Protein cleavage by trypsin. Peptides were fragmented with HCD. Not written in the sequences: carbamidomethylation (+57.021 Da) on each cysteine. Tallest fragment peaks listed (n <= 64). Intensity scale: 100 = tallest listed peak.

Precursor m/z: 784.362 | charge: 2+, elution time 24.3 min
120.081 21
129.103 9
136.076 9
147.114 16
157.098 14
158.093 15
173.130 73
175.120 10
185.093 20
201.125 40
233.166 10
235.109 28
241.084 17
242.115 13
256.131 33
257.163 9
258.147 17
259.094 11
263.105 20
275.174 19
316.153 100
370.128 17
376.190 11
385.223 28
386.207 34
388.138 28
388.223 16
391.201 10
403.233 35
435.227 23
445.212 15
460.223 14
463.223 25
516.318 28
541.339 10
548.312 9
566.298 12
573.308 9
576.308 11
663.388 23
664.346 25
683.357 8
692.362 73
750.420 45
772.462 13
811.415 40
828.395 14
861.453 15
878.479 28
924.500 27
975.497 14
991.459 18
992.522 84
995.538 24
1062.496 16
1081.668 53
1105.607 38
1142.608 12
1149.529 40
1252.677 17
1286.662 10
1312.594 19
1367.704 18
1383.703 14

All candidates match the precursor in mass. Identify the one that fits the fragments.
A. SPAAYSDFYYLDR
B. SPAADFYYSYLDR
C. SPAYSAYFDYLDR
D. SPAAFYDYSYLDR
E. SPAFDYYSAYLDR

Best fit: C
Matched b and y fragment ions: 7 for A, 6 for B, 10 for C, 6 for D and 6 for E.

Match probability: 99%
Ion assignments:
120.081 → immonium F
136.076 → immonium Y
157.098 → a2
158.093 → y1-NH3
175.120 → y1
185.093 → b2
256.131 → b3
385.223 → y3-H2O
386.207 → y3-NH3
403.233 → y3
566.298 → y4
828.395 → y6
991.459 → y7
1062.496 → y8
1149.529 → y9
1312.594 → y10
Likely interfering peptide: NAPGSFALFGGNAFAK, charge 2, m/z 784.90; its peaks: y1 147.114, y7 664.346, y8 811.415, y9 924.500, y10 995.538, y11 1142.608, y13 1286.662